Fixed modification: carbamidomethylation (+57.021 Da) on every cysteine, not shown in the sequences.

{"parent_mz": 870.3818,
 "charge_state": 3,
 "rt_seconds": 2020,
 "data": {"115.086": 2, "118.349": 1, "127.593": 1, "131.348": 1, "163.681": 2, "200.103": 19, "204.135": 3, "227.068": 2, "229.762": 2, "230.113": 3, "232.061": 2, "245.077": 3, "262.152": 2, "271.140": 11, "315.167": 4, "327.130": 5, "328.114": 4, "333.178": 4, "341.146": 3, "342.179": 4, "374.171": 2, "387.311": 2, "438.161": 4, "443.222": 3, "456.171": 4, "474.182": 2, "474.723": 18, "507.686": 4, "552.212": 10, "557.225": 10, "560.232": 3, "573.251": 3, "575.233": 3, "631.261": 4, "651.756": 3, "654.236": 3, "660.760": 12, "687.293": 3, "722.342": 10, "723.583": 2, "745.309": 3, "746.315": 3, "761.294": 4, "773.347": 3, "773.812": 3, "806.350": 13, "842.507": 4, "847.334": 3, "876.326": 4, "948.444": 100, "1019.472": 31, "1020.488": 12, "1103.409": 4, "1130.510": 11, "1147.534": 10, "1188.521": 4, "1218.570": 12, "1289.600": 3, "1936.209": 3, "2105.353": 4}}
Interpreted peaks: 204.135 y2; 333.178 y3; 722.342 y6; 948.444 y8; 474.723 y8^2+; 1019.472 y9; 1147.534 y10; 1218.570 y11; 1289.600 y12; 245.077 b2; 474.182 b4; 575.233 b5; 761.294 b7; 876.326 b8; 315.167 y3-H2O; 443.222 y4-H2O; 1130.510 y10-NH3; 227.068 b2-H2O; 328.114 b3-H2O; 456.171 b4-H2O; 557.225 b5-H2O; 1103.409 b11-H2O; 200.103 AQ internal; 230.113 TQ internal; 271.140 AQA internal; 341.146 PEN internal; 342.179 AQAA internal; 745.309 PENFQE internal
Suggested sequence: EDTQTDADSSAQAAAQAPENFQEGK
Posterior probability: 0.99
Modified residues: none
Calculated mass: 2608.1161 Da
Backbone bonds with an ion: 13 of 24
Organism: Homo sapiens
Precursor neutral mass: 2608.124 Da
Order taken from the database: E1-D2, T3-Q4, D6-A7, S9-A13, P18-E19, N20-Q22, G24-K25

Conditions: The sample was sourced from Homo sapiens. Which fragmentation method? HCD.